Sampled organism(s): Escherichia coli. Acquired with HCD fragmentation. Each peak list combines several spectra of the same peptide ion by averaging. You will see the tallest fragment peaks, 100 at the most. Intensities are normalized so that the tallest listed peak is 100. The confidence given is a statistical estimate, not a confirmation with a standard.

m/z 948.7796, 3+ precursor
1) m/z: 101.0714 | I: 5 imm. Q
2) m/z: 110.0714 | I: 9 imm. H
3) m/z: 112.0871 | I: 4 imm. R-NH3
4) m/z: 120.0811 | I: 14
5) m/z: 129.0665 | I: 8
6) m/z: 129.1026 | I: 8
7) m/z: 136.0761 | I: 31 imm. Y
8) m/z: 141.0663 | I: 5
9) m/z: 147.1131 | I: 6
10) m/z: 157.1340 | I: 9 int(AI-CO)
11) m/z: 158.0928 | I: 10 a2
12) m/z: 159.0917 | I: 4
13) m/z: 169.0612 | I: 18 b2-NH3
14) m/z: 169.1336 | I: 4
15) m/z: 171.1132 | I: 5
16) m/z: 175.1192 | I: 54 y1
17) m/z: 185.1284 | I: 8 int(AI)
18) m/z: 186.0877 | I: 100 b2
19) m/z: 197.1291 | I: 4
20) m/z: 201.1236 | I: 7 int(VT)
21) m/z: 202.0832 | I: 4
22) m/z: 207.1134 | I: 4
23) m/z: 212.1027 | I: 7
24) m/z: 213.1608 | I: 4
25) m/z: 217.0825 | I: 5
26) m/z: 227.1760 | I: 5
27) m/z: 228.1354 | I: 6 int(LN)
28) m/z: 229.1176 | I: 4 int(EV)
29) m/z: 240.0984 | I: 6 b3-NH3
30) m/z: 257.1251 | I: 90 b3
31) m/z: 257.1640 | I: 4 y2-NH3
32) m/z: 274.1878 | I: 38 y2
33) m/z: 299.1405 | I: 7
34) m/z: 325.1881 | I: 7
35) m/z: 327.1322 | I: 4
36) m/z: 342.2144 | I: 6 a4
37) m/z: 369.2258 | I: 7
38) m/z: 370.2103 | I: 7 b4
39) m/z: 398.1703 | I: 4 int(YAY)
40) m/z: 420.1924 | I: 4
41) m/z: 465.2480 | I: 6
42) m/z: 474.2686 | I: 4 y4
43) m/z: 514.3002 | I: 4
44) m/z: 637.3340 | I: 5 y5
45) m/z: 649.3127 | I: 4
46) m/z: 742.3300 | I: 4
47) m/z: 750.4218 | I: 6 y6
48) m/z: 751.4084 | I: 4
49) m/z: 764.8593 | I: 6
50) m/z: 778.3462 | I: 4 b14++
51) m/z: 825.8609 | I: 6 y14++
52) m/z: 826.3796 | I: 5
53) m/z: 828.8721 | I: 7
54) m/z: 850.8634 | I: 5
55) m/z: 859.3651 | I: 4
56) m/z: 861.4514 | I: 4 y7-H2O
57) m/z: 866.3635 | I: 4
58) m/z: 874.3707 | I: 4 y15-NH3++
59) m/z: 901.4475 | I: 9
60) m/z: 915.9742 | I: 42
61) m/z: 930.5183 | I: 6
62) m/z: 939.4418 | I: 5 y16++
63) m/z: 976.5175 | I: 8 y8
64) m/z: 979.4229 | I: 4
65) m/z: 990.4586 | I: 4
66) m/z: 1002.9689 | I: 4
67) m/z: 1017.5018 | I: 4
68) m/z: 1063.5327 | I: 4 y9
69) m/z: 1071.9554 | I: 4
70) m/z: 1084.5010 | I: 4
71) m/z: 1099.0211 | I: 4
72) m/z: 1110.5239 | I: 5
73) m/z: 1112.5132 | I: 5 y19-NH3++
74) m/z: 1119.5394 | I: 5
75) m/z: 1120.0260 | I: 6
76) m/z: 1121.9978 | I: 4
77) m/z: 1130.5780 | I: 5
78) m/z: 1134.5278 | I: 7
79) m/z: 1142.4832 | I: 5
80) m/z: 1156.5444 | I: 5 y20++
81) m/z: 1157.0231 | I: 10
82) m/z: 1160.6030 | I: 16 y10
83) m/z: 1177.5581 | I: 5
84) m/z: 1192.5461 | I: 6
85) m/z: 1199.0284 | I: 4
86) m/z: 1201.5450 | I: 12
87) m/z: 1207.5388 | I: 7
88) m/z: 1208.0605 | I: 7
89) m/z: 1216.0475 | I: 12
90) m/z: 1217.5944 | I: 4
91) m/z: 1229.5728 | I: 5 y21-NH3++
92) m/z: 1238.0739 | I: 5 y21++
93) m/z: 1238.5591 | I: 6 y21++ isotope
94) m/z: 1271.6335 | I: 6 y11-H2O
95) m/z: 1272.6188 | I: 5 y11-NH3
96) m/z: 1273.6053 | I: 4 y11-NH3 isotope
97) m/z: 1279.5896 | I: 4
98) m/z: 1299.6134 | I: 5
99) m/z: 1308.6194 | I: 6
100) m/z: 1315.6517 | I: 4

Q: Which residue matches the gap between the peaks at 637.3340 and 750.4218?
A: Delta = 113.0878; match: leucine or isoleucine (L/I) (residue mass 113.0841).

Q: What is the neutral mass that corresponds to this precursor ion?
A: 2843.317 Da, which is the difference m/z − 1.00728 multiplied by 3.

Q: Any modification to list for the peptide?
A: Yes, as follows: a potassium ion in place of a proton on E14.

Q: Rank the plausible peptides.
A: GQAIYAYVTLNHGEEPSPELYAEVR plus a potassium ion in place of a proton (+37.956 Da), site not determined
How sure: firm
Other contenders: none

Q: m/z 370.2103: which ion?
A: The peak at m/z 370.2103 comes from b4, that is, the first 4 residues (GQAI), charge 1+.

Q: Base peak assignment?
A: The peak at m/z 186.0877 comes from b2, that is, the first 2 residues (GQ), charge 1+.

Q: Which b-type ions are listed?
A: b2, b3, b4 and b14.

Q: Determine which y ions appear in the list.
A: y1, y2, y4, y5, y6, y8, y9, y10, y14, y16, y20 and y21.